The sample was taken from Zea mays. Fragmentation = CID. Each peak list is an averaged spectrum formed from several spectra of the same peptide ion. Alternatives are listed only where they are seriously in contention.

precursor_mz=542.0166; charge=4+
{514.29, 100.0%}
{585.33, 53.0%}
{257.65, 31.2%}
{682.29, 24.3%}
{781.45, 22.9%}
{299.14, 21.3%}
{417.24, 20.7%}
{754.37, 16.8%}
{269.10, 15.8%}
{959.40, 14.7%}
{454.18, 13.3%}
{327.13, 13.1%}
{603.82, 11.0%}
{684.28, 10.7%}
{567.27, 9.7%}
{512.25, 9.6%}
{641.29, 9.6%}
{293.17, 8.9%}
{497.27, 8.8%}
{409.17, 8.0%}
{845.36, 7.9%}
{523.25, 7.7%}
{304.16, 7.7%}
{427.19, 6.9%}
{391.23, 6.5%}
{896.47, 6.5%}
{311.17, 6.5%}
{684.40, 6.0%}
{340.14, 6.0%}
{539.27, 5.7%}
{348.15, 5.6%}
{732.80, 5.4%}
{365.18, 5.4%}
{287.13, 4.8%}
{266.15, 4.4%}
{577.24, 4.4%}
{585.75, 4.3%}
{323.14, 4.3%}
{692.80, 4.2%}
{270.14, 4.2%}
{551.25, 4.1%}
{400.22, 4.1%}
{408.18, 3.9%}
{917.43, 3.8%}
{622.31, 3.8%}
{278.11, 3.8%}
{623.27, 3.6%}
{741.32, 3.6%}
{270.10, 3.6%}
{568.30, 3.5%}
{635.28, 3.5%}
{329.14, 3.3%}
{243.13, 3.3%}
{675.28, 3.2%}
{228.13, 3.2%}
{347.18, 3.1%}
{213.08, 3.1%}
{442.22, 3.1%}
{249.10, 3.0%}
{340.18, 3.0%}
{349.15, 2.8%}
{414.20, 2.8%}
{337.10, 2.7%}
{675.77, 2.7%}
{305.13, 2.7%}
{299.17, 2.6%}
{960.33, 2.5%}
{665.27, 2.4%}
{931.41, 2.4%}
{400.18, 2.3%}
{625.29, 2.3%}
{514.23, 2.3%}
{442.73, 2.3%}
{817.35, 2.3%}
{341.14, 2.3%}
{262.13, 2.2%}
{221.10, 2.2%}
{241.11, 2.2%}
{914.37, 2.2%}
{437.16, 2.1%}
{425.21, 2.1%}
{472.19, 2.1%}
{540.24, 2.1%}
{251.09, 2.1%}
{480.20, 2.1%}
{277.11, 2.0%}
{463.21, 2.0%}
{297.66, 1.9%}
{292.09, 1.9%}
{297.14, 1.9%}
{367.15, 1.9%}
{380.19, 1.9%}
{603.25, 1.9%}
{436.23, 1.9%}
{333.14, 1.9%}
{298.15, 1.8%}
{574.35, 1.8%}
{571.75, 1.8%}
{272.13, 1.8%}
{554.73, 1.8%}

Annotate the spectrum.
213.08: int(DP)
228.13: int(NL)
241.11: a2
243.13: int(LE)
251.09: b2-18
257.65: y4^2+
269.10: b2
270.10: b2 isotope
278.11: int(YN)
287.13: y2-17
293.17: y5^2+
299.17: int(ANL)
304.16: y2
311.17: int(PNV)
323.14: int(HAN)
329.14: int(NVD)
333.14: b6-17^2+
340.14: b3
340.18: int(PLE)
341.14: b3 isotope
391.23: y7^2+
400.22: y3-17
414.20: int(ANLD)
417.24: y3
425.21: int(NPNV)
437.16: b4-17
454.18: b4
480.20: b8^2+
497.27: y4-17
514.29: y4
523.25: int(PNVDP)
539.27: a5
567.27: b5
568.30: y5-17
577.24: b10-17^2+
585.33: y5
585.75: b10^2+
603.82: y11^2+
622.31: int(PNVDPV)
635.28: b11^2+
665.27: b6-17
682.29: b6
684.28: b12-17^2+
684.40: y6
692.80: b12^2+
732.80: b13-17^2+
741.32: b13^2+
781.45: y7
817.35: a7
845.36: b7
896.47: y8
931.41: a8
959.40: b8

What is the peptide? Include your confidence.
MHANLDYNPNVDPVAPLER - 99%

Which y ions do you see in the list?
y2, y3, y4, y5, y6, y7, y8 and y11.

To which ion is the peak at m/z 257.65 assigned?
The peak at m/z 257.65 is assigned to y4^2+, which represents the last 4 residues (PLER), charge 2+.

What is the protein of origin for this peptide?
Beta-amylase (BMY1, P55005), residues 439 to 457.

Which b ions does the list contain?
b2, b3, b4, b5, b6, b7, b8, b10, b11, b12 and b13.